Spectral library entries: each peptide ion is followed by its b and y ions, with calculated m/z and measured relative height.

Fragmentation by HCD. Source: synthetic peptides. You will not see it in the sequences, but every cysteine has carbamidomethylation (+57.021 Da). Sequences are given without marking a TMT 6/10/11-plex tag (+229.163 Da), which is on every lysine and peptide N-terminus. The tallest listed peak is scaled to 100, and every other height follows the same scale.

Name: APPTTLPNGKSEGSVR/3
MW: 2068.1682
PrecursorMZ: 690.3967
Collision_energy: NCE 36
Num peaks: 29
175.119 23 y1+
274.187 1 y2+
301.207 59 b1+
398.260 4 b2+
418.241 13 y4+
524.801 4 y8++
547.283 1 y5+
596.361 4 b4+
630.349 36 y10++
634.315 4 y6+
686.891 5 y11++
697.408 15 b5+
718.437 3 b10++
737.415 7 y12++
787.939 8 y13++
810.492 9 b6+
826.475 5 b12++
836.465 27 y14++
854.985 2 b13++
884.991 100 y15++
898.501 5 b14++
948.036 7 b15++
1048.595 4 y8+
1162.638 3 y9+
1259.691 33 y10+
1372.775 3 y11+
1473.822 2 y12+
1574.870 2 y13+
1671.923 3 y14+

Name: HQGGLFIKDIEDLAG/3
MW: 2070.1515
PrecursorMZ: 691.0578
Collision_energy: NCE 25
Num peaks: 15
147.076 8 y2+
260.160 3 y3+
305.169 3 b4++
361.711 13 b5++
435.245 18 b6++
491.787 11 b7++
670.416 26 b8++
722.415 5 b5+
727.930 18 b9++
784.472 24 b10++
848.993 21 b11++
869.483 5 b6+
906.506 100 b12++
963.048 32 b13++
1089.599 5 y8+

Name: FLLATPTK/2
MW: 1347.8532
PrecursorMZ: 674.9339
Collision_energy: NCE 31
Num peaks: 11
376.276 3 y1+
377.239 8 b1+
490.323 10 b2+
574.376 17 y3+
603.407 9 b3+
674.444 24 b4+
675.424 100 y4+
746.461 9 y5+
775.492 9 b5+
859.545 7 y6+
972.629 5 y7+

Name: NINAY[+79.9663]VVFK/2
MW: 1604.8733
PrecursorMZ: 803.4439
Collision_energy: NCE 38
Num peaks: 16
344.213 97 b1+
376.276 100 y1+
457.297 54 b2+
523.344 74 y2+
571.340 55 b3+
622.413 47 y3+
642.377 29 b4+
721.481 24 y4+
885.407 29 b5+
964.511 16 y5+
984.475 26 b6+
1035.548 18 y6+
1083.544 24 b7+
1149.591 17 y7+
1230.612 12 b8+
1262.675 9 y8+

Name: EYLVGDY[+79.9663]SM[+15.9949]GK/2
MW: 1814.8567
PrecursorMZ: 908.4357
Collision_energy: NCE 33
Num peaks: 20
359.213 91 b1+
376.276 21 y1+
433.297 36 y2+
522.276 78 b2+
541.725 1 y7++
580.333 4 y3+
591.259 2 y8++
635.360 100 b3+
667.365 6 y4+
734.429 80 b4+
791.450 10 b5+
906.477 38 b6+
910.394 14 y5+
1025.421 3 y6+
1082.443 25 y7+
1149.507 4 b7+
1181.511 8 y8+
1236.539 2 b8+
1294.595 4 y9+
1457.658 3 y10+

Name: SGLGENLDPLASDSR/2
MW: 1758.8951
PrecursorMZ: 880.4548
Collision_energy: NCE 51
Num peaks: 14
175.119 36 y1+
262.151 100 y2+
317.202 25 b1+
374.224 33 b2+
377.178 3 y3+
464.210 1 y4+
487.308 19 b3+
535.247 2 y5+
544.329 18 b4+
648.331 1 y6+
673.372 18 b5+
745.384 18 y7+
787.415 16 b6+
1015.526 4 b8+

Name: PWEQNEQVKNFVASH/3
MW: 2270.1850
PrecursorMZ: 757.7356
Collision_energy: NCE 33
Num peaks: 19
156.077 100 y1+
243.109 26 y2+
314.146 14 y3+
413.214 3 y4+
513.302 7 b2+
560.283 3 y5+
642.345 13 b3+
770.403 10 b4+
799.441 14 b9++
856.462 21 b10++
884.446 5 b5+
929.996 22 b11++
979.530 19 b12++
1013.489 6 b6+
1015.049 18 b13++
1031.583 3 y7+
1058.565 13 b14++
1141.548 6 b7+
1240.616 4 b8+

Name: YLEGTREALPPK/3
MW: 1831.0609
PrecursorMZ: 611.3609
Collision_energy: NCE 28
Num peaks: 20
237.168 4 y2++
285.694 40 y3++
376.276 39 y1+
393.234 17 b1+
473.328 26 y2+
475.269 21 b6++
506.318 10 b2+
539.790 13 b7++
570.381 100 y3+
575.309 19 b8++
599.361 70 y9++
631.851 51 b9++
635.360 34 b3+
663.883 10 y10++
680.377 8 b10++
683.465 10 y4+
720.425 12 y11++
793.429 9 b5+
883.545 7 y6+
1262.694 6 b9+